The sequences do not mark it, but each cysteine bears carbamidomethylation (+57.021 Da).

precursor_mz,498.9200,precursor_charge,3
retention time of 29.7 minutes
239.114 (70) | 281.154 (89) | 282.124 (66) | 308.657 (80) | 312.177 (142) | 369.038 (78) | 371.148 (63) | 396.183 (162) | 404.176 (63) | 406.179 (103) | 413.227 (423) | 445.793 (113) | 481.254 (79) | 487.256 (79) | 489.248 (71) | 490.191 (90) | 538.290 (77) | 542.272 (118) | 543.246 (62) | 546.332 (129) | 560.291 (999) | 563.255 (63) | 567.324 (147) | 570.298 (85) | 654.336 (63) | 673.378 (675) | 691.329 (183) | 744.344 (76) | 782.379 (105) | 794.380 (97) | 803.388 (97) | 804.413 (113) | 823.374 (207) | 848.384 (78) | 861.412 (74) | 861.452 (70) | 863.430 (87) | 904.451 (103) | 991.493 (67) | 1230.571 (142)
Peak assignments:
239.114 → int(TH)
308.657 → b(5)-H2O++
312.177 → y(2)
413.227 → y(3)
560.291 → y(4)
673.378 → y(5)
691.329 → b(6)
804.413 → y(6)
861.452 → y(7)
Top hit: TKFQEGMLFTHR
Estimated probability: 0.99
Alternative assignments: none close
Modified residues: none
Chemical formula: C67H103N19O18S
Precursor error: -4.5 ppm
Measured neutral mass: 1493.738 Da
Stretches of unproven order: T1-E5, H11-R12

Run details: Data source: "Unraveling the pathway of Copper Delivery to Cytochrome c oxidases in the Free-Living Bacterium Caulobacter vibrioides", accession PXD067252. The specimen is from Caulobacter vibrioides NA1000. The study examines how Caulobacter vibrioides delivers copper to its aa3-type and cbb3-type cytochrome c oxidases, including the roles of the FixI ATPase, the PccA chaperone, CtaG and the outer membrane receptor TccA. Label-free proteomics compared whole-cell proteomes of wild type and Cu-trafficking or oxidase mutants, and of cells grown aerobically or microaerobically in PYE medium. The sample: strain: NA1000; material: whole cells. The proteins had been digested by trypsin. Spectrometer: timsTOF Pro.